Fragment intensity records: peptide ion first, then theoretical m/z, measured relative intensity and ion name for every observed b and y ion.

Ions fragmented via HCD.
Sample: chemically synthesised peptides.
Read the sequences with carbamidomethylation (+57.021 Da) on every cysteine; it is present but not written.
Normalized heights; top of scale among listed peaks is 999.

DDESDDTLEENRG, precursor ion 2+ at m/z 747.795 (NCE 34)
- m=231.061 i=999 = b2
- m=232.140 i=140 = y2
- m=346.183 i=460 = y3
- m=359.180 i=50 = y6++
- m=360.104 i=350 = b3
- m=447.136 i=110 = b4
- m=475.226 i=599 = y4
- m=604.269 i=869 = y5
- m=717.353 i=659 = y6
- m=778.237 i=70 = b7
- m=818.400 i=699 = y7
- m=933.427 i=599 = y8
- m=1048.454 i=539 = y9
- m=1135.486 i=779 = y10
- m=1264.529 i=70 = y11

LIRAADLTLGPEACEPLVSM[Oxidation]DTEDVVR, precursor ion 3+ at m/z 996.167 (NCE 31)
- m=175.119 i=210 = y1
- m=227.175 i=20 = b2
- m=274.187 i=100 = y2
- m=373.256 i=160 = y3
- m=488.283 i=110 = y4
- m=512.811 i=30 = b10++
- m=525.351 i=40 = b5
- m=534.237 i=70 = y9++
- m=617.325 i=100 = y5
- m=625.859 i=90 = b12++
- m=640.378 i=310 = b6
- m=661.377 i=40 = b13++
- m=688.840 i=769 = y12++
- m=718.373 i=270 = y6
- m=805.914 i=60 = b15++
- m=833.400 i=290 = y7
- m=854.509 i=290 = b8
- m=967.594 i=829 = b9
- m=980.435 i=150 = y8
- m=1010.454 i=80 = y18++
- m=1024.615 i=669 = b10
- m=1067.467 i=999 = y9
- m=1166.536 i=350 = y10
- m=1250.710 i=180 = b12
- m=1279.620 i=120 = y11
- m=1321.747 i=180 = b13
- m=1376.673 i=719 = y12
- m=1481.778 i=90 = b14
- m=1505.715 i=80 = y13
- m=1610.821 i=250 = b15

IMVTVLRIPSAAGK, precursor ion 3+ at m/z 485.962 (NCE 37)
- m=138.089 i=20 = y3++
- m=147.113 i=450 = y1
- m=204.134 i=999 = y2
- m=245.132 i=440 = b2
- m=275.171 i=430 = y3
- m=344.200 i=20 = b3
- m=346.208 i=130 = y4
- m=400.243 i=20 = y8++
- m=433.241 i=90 = y5
- m=456.785 i=90 = y9++
- m=506.319 i=150 = y10++
- m=530.293 i=400 = y6
- m=544.316 i=20 = b5
- m=556.843 i=509 = y11++
- m=606.377 i=509 = y12++
- m=643.377 i=90 = y7
- m=671.897 i=150 = y13++
- m=799.478 i=150 = y8
- m=813.502 i=60 = b7
- m=912.562 i=350 = y9
- m=1011.631 i=250 = y10
- m=1112.679 i=519 = y11
- m=1211.747 i=50 = y12

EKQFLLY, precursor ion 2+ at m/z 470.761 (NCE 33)
- m=182.081 i=999 = y1
- m=258.145 i=60 = b2
- m=295.165 i=160 = y2
- m=386.203 i=50 = b3
- m=533.272 i=70 = b4
- m=646.356 i=140 = b5
- m=759.440 i=100 = b6

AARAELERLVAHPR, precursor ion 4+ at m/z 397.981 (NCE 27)
- m=136.589 i=41 = y2++
- m=175.119 i=102 = y1
- m=205.119 i=61 = y3++
- m=240.638 i=20 = y4++
- m=272.172 i=754 = y2
- m=364.221 i=61 = y9+++
- m=394.231 i=41 = b11+++
- m=409.231 i=82 = y3
- m=430.914 i=82 = y11+++
- m=439.918 i=102 = b12+++
- m=449.249 i=82 = b8++
- m=480.268 i=61 = y4
- m=482.948 i=41 = y12+++
- m=489.286 i=41 = y8++
- m=499.262 i=61 = b5
- m=505.791 i=102 = b9++
- m=506.627 i=224 = y13+++
- m=545.828 i=41 = y9++
- m=555.325 i=204 = b10++
- m=590.844 i=999 = b11++
- m=645.867 i=20 = y11++
- m=659.373 i=41 = b12++

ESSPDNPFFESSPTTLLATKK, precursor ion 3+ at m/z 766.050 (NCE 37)
- m=147.113 i=170 = y1
- m=217.082 i=160 = b2
- m=275.208 i=260 = y2
- m=304.114 i=40 = b3
- m=376.255 i=370 = y3
- m=387.758 i=20 = y7++
- m=438.282 i=20 = y8++
- m=447.293 i=589 = y4
- m=486.808 i=390 = y9++
- m=516.194 i=30 = b5
- m=530.324 i=60 = y10++
- m=560.377 i=549 = y5
- m=573.840 i=50 = y11++
- m=630.237 i=160 = b6
- m=673.461 i=260 = y6
- m=711.896 i=60 = y13++
- m=727.289 i=60 = b7
- m=774.508 i=410 = y7
- m=785.430 i=50 = y14++
- m=833.956 i=140 = y15++
- m=874.358 i=80 = b8
- m=875.556 i=310 = y8
- m=972.609 i=999 = y9
- m=1021.426 i=50 = b9
- m=1059.641 i=290 = y10
- m=1146.673 i=539 = y11
- m=1275.715 i=290 = y12
- m=1422.784 i=300 = y13
- m=1569.852 i=60 = y14
- m=1666.905 i=60 = y15

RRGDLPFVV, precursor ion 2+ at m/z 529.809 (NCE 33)
- m=118.086 i=70 = y1
- m=217.155 i=170 = y2
- m=243.133 i=390 = b4++
- m=299.675 i=120 = b5++
- m=313.210 i=200 = b2
- m=348.201 i=300 = b6++
- m=364.223 i=20 = y3
- m=370.231 i=20 = b3
- m=421.735 i=999 = b7++
- m=461.276 i=120 = y4
- m=471.269 i=589 = b8++
- m=485.258 i=290 = b4
- m=574.360 i=200 = y5
- m=598.342 i=80 = b5
- m=842.463 i=220 = b7
- m=941.532 i=30 = b8